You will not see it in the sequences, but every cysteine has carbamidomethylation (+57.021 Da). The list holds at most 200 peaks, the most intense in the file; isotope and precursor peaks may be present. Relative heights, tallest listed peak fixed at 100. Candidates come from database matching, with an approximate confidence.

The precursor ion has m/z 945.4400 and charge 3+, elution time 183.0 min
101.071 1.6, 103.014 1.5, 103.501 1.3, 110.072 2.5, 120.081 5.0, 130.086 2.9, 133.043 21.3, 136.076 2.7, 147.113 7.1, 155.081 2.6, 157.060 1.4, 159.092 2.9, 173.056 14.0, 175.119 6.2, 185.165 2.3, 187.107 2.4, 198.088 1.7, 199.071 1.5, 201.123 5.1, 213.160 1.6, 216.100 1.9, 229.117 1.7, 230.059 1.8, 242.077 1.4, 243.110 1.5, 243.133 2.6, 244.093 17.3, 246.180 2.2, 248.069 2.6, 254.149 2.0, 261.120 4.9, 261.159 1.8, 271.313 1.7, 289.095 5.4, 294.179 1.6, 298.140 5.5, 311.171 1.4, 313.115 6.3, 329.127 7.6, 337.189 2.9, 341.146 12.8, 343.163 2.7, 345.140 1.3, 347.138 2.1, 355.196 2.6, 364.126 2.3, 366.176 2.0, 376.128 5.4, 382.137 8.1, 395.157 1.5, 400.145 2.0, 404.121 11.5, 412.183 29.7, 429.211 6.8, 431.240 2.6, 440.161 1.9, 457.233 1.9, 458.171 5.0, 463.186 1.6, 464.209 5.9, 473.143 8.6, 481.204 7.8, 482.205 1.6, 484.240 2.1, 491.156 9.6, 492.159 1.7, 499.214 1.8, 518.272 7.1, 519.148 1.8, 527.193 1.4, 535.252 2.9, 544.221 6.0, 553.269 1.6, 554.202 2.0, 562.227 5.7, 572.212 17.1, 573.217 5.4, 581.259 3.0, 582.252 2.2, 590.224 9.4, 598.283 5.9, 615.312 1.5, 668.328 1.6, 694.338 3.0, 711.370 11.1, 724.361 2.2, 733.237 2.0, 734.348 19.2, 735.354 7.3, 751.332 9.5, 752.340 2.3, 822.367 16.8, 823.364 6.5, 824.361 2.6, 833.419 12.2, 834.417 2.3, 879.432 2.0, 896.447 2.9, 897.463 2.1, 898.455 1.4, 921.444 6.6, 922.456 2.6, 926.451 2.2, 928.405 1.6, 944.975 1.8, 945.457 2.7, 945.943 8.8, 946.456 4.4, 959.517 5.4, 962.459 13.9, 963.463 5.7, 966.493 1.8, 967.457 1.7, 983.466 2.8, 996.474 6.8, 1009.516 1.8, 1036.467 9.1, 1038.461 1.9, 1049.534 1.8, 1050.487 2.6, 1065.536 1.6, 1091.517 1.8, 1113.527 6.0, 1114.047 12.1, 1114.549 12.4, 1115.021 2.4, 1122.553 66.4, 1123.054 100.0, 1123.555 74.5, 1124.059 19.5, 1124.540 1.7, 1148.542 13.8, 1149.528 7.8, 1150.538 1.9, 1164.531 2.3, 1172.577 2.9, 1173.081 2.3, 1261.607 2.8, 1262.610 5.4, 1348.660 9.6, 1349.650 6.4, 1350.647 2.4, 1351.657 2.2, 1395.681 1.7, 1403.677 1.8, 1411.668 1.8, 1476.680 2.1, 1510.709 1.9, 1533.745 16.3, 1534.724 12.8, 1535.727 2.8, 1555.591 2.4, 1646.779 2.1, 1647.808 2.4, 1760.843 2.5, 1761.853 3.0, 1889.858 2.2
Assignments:
ion	m/z
immonium H	110.072
immonium F	120.081
y1-NH3	130.086
immonium C(cam)	133.043
y1	147.113
int. PG	155.081
immonium W	159.092
b2	173.056
int. SV	187.107
int. VT	201.123
a3	216.100
int. EV	229.117
int. CS-H2O	230.059
b3	244.093
int. CS	248.069
int. VPG	254.149
int. GAC	289.095
y2	294.179
int. CSV-H2O	329.127
int. TEN	345.140
int. CSV	347.138
int. PGVT	355.196
a4	376.128
b4	404.121
int. LWE	429.211
y3	431.240
b5-H2O	473.143
int. PGVTE	484.240
b5	491.156
b5 13C	492.159
y4	518.272
a6	562.227
b6-H2O	572.212
b6-H2O 13C	573.217
b6	590.224
int. PGVTEN	598.283
y6	734.348
y6 13C	735.354
y7	833.419
y7 13C	834.417
y8	962.459
y8 13C	963.463
y17^2+	996.474
y20-H2O^2+	1114.047
y20-H2O^2+ 13C	1114.549
y20^2+	1123.054
y20^2+ 13C	1123.555
y20^2+ 13C2	1124.059
y9	1148.542
y21^2+	1172.577
y21^2+ 13C	1173.081
y10	1261.607
y11	1348.660
y13	1534.724
y13 13C	1535.727
y14	1647.808
y15	1761.853
Top candidate: DGACSVPGVTENLGQ[Deamidated]SLWEVSESHFK - 85%; else DGACSVPGVTEN[Deamidated]LGQSLWEVSESHFK - 15%
Mods: deamidation on Q15
Cleavages seen: 19 of 25
Source protein: Pannexin-1 (PANX1, Q96RD7)
Residues: 167-192
Organism: Homo sapiens
Precursor neutral mass: 2833.298 Da
Order not shown by the fragments: D1-G2, P7-V9, T10-E11, G14-Q15, S21-E22

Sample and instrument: The sample is from Homo sapiens. The proteins had been digested by trypsin. The data were collected using HCD fragmentation.